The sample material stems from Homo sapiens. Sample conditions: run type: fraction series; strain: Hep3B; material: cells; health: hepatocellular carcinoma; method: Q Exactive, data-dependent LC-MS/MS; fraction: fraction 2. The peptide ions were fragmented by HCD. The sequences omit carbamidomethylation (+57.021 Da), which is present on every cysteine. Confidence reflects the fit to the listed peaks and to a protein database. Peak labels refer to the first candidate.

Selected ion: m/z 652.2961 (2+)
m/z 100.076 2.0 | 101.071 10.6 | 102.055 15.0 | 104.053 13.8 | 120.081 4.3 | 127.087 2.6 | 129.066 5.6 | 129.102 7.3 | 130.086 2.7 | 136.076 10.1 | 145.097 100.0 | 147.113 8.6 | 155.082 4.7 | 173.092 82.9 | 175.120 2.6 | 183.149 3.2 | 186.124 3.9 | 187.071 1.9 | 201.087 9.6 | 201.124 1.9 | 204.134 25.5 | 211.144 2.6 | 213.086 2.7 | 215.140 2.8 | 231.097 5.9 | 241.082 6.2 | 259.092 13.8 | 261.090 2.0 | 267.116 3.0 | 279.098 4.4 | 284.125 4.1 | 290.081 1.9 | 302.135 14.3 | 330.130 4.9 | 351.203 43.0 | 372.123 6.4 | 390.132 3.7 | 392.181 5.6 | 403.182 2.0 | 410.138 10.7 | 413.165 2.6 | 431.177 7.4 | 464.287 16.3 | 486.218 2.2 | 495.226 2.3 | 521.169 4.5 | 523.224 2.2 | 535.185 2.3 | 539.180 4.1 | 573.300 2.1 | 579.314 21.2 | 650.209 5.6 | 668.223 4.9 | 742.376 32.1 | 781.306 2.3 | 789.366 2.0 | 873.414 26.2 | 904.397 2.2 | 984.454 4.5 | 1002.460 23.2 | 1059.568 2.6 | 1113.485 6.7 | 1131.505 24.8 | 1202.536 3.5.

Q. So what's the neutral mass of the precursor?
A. 1302.578 Da, obtained as 2 × (m/z − 1.00728).

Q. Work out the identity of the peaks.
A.
147.113: y1 +K
204.134: y2 +G
351.203: y3 +F
464.287: y4 +I
579.314: y5 +D
742.376: y6 +Y
873.414: y7 +M
1002.460: y8 +E
1131.505: y9 +E
1202.536: y10 +A
173.092: b2 +TA
302.135: b3 +E
431.177: b4 +E
129.102: y1-H2O
130.086: y1-NH3
186.124: y2-H2O
984.454: y8-H2O
1113.485: y9-H2O
155.082: b2-H2O
284.125: b3-H2O
413.165: b4-H2O
145.097: a2
403.182: a4
201.087: int AE
231.097: int EE-CO
241.082: int EE-H2O
259.092: int EE
261.090: int EM
279.098: int YD
330.130: int AEE
372.123: int EEM-H2O
390.132: int EEM
392.181: int YDI
410.138: int MYD
523.224: int MYDI
539.180: int EMYD
102.055: imm E
104.053: imm M
120.081: imm F
136.076: imm Y

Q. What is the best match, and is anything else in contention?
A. TAEEMYDIFGK
Estimated confidence: near certain, 99%
Alternative assignments: none

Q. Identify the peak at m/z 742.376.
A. At m/z 742.376 the ion is y6, which denotes the last 6 residues (YDIFGK), charge 1+.

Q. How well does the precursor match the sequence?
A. The error is -2.0 ppm relative to the theoretical m/z of 652.2974.

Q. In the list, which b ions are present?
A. b2, b3 and b4.